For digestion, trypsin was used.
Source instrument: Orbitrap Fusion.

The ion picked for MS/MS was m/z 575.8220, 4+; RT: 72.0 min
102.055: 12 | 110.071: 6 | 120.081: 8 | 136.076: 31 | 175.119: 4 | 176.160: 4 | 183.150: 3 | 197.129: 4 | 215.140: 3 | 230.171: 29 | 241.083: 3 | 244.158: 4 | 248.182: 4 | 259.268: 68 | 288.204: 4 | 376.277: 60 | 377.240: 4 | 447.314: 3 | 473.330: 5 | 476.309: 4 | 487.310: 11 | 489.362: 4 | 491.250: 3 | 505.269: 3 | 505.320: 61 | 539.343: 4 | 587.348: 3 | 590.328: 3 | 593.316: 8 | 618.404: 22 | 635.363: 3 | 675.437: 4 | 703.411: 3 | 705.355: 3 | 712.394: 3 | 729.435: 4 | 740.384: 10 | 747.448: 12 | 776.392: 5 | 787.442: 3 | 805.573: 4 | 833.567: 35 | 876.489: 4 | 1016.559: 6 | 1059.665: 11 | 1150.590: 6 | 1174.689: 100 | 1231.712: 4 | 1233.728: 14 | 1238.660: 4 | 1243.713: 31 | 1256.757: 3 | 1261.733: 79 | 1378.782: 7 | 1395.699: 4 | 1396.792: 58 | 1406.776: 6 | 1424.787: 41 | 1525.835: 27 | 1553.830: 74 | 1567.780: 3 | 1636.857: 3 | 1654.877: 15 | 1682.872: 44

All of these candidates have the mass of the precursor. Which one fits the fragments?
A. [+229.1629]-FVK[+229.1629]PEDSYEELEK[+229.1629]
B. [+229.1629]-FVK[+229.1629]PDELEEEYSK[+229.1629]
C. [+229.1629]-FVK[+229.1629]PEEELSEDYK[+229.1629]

Option: A; peptide: [+229.1629]-FVK[+229.1629]PEDSYEELEK[+229.1629]. Matching the b and y ions to the spectrum gives 14 for A, 5 for B and 6 for C.

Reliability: near certain, 99%
Peak assignments: 376.277 = y1, 505.320 = y2, 618.404 = y3, 747.448 = y4, 876.489 = y5, 377.240 = b1, 476.309 = b2, 833.567 = b3, 1059.665 = b5, 1174.689 = b6, 1261.733 = b7, 1424.787 = b8, 1553.830 = b9, 1682.872 = b10, 487.310 = y2-H2O, 244.158 = y2-H2O 2+, 729.435 = y4-H2O, 1243.713 = b7-H2O, 1406.776 = b8-H2O, 805.573 = a3, 1233.728 = a7, 1396.792 = a8, 1525.835 = a9, 1654.877 = a10, 102.055 = immonium E, 120.081 = immonium F, 136.076 = immonium Y, 230.171 = intact tag